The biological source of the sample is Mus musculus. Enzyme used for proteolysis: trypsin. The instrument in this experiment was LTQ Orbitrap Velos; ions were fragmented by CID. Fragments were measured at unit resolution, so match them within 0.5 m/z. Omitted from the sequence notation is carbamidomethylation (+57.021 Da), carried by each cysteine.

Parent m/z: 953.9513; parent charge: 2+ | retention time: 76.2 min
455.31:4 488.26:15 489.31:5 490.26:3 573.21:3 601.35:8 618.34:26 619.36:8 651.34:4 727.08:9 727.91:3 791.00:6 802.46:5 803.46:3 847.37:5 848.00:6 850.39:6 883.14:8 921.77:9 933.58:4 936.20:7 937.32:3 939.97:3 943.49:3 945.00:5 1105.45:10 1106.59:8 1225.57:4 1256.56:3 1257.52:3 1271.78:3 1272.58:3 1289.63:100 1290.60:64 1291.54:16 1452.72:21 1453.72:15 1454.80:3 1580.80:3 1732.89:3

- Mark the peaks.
  m/z 651.34: y5+
m/z 850.39: y7+
m/z 1105.45: y10+
m/z 1289.63: y12+
m/z 1452.72: y13+
m/z 727.08: y13++
m/z 1580.80: y14+
m/z 791.00: y14++
m/z 847.37: y15++
m/z 883.14: y16++
m/z 455.31: b5+
m/z 618.34: b6+
m/z 802.46: b8+
m/z 1256.56: b13+
m/z 1732.89: b17+
m/z 601.35: b6-NH3+
m/z 945.00: prec-H2O++
m/z 619.36: b6+ M+1
m/z 803.46: b8+ M+1
m/z 1106.59: y10+ M+1
m/z 1290.60: y12+ M+1
m/z 1453.72: y13+ M+1

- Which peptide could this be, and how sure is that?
  - AAALQYPSPSAAQDM[Oxidation]VDR (almost certain)

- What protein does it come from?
  Breast cancer anti-estrogen resistance protein 1 (Bcar1, Q61140), residues 836 to 853.

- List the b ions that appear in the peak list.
  b5, b6, b8, b13 and b17.

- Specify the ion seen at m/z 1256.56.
  The peak at m/z 1256.56 is the ion b13+, which here means the first 13 residues (AAALQYPSPSAAQ), charge 1+.

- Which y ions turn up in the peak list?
  y5, y7, y10, y12, y13, y14, y15 and y16.